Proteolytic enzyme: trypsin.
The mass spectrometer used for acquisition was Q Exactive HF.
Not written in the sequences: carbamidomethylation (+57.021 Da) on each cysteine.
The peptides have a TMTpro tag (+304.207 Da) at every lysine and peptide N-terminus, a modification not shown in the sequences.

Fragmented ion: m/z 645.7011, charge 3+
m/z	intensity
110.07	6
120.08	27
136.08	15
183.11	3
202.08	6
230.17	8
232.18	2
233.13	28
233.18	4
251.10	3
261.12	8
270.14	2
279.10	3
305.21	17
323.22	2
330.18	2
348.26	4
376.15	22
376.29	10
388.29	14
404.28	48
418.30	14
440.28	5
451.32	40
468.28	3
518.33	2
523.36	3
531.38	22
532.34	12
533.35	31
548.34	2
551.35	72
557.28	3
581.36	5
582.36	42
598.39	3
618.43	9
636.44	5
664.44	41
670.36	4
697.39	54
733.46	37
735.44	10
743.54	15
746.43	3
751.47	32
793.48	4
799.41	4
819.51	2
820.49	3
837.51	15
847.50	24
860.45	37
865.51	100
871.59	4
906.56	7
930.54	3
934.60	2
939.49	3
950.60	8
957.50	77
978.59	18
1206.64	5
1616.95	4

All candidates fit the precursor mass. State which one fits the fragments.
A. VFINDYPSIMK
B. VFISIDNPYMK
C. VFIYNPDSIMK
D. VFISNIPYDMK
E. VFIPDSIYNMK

D; VFISNIPYDMK. b and y ions matched in the spectrum: 5 for A, 6 for B, 5 for C, 11 for D and 5 for E.

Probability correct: 99%
Assigned peaks: [(120.08, "Imm-F"), (136.08, "Imm-Y"), (202.08, "int SN"), (233.13, "int PY-28"), (251.10, "int YD-28"), (261.12, "int PY"), (279.10, "int YD"), (305.21, "tag ion"), (376.15, "int PYD"), (376.29, "a1"), (404.28, "b1"), (451.32, "y1"), (523.36, "a2"), (533.35, "b2-18"), (551.35, "b2"), (582.36, "y2"), (636.44, "a3"), (664.44, "b3"), (697.39, "y3"), (733.46, "b4-18"), (751.47, "b4"), (837.51, "a5"), (847.50, "b5-18"), (860.45, "y4"), (865.51, "b5"), (939.49, "y5-18"), (950.60, "a6"), (957.50, "y5"), (978.59, "b6")]